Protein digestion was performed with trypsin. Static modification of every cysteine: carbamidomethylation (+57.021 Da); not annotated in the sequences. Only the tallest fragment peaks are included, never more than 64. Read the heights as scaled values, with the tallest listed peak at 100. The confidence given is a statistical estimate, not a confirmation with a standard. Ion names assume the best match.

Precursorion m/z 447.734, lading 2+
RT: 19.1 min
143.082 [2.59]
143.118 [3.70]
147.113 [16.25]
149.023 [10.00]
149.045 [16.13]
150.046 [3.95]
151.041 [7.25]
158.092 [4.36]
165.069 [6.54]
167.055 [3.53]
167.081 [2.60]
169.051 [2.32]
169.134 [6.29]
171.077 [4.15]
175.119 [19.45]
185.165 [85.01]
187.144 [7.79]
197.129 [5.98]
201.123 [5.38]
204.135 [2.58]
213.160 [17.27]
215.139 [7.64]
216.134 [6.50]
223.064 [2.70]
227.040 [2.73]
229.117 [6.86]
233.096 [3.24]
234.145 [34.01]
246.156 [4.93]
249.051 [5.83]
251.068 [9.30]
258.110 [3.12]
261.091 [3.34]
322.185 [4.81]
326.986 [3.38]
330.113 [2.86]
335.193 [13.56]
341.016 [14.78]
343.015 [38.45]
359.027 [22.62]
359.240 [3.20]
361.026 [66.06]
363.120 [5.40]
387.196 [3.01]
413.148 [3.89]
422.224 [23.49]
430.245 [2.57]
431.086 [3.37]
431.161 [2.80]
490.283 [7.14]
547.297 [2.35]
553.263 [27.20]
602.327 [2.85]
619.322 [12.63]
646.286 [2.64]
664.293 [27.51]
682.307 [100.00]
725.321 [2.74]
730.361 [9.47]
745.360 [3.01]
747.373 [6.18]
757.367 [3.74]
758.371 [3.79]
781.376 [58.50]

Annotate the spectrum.
- 147.113: y1 +K
- 234.145: y2 +S
- 335.193: y3 +T
- 422.224: y4 +S
- 553.263: y5 +M
- 682.307: y6 +E
- 781.376: y7 +V
- 213.160: b2 +IV
- 216.134: y2-H2O
- 664.293: y6-H2O
- 185.165: a2
- 201.123: int. VE-CO
- 229.117: int. VE
- 233.096: int. EM-CO
- 261.091: int. EM

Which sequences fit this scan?
  IVEMSTSK (prob. 0.99)

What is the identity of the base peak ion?
You are looking at y6 at m/z 682.307, which corresponds to the last 6 residues (EMSTSK), charge 1+.

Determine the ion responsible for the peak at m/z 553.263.
That peak, m/z 553.263, is y5: the last 5 residues (MSTSK), charge 1+.